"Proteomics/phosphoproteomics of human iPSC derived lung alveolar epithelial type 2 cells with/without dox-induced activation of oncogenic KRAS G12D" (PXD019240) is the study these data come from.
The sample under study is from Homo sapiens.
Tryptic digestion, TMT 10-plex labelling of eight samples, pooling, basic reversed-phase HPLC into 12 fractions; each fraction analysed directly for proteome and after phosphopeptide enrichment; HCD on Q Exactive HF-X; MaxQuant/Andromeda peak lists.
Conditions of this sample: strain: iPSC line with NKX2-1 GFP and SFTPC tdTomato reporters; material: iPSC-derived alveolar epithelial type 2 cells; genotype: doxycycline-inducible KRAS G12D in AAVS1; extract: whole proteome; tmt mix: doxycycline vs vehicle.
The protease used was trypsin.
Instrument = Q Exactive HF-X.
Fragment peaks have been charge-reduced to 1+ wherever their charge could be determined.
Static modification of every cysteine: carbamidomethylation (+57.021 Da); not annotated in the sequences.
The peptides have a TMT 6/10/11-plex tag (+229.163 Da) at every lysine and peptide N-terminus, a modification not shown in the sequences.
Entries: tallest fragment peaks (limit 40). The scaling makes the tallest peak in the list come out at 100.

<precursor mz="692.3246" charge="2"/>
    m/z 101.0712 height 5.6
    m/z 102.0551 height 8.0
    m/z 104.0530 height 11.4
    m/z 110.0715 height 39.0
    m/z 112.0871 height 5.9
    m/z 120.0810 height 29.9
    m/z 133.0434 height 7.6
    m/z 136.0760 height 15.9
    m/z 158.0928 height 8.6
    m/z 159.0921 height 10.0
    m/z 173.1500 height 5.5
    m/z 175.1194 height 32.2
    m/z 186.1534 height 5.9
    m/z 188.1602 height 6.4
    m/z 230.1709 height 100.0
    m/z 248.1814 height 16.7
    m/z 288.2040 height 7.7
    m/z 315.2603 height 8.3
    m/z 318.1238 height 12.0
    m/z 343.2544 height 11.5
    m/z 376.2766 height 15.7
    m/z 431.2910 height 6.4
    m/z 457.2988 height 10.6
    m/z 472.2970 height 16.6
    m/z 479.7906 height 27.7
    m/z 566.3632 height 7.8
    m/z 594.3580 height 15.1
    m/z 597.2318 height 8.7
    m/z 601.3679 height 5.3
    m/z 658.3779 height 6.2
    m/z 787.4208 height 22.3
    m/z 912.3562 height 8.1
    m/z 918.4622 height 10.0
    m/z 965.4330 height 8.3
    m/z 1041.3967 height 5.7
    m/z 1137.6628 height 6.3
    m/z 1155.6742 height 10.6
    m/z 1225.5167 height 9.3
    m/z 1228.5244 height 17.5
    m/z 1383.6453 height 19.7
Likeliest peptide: LEWEMMCR, 99%
PTMs: only the fixed ones
Formula: C56[13C]4H95N14[15N]O16S3
Theoretical neutral mass: 1382.6348 Da
Error: -0.1 ppm
Explained intensity: 53%
Bond coverage: 6 of 7
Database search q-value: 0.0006
Order not fixed by the main ion series: M6-C7
Marked peaks: {"102.0551": "E immonium", "104.0530": "M immonium", "112.0871": "R-NH3 immonium", "133.0434": "C(cam) immonium", "158.0928": "y1-NH3+", "159.0921": "W immonium", "175.1194": "y1+", "230.1709": "tag ion", "315.2603": "a1+", "318.1238": "y2-NH3+", "343.2544": "b1+", "472.2970": "b2+", "597.2318": "y4+", "658.3779": "b3+", "787.4208": "b4+", "912.3562": "y6+", "918.4622": "b5+", "1041.3967": "y7+", "1383.6453": "parent+"}